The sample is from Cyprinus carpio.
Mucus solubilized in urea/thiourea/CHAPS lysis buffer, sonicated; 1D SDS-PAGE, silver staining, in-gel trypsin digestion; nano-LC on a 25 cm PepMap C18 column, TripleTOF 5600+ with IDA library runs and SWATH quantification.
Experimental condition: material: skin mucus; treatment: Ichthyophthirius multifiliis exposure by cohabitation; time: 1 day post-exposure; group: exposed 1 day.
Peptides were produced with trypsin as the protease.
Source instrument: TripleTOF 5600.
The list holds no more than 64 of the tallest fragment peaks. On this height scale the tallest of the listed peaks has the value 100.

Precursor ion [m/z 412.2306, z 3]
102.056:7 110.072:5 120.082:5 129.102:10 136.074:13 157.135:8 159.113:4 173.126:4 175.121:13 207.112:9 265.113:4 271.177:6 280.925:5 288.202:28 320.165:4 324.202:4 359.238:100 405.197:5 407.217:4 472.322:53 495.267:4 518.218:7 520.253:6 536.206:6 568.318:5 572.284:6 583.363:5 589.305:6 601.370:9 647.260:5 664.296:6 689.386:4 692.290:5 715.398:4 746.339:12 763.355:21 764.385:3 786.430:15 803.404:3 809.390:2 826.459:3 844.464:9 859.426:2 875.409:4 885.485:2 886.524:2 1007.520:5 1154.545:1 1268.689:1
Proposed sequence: VKYENELAIR (confidence 0.99)
Mods: none | Precursor mass error: -1.4 ppm | Explained intensity: 64% | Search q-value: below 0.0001 | Precursor neutral mass: 1233.670 Da
Explained peaks:
102.06 imm E
136.07 imm Y
175.12 y1
271.18 y2-NH3
288.20 y2
359.24 y3
472.32 y4
568.32 y9 2+
583.36 y5-H2O
601.37 y5
715.40 y6
746.34 b6-NH3
763.36 b6
844.46 y7
859.43 b7-NH3
1007.52 y8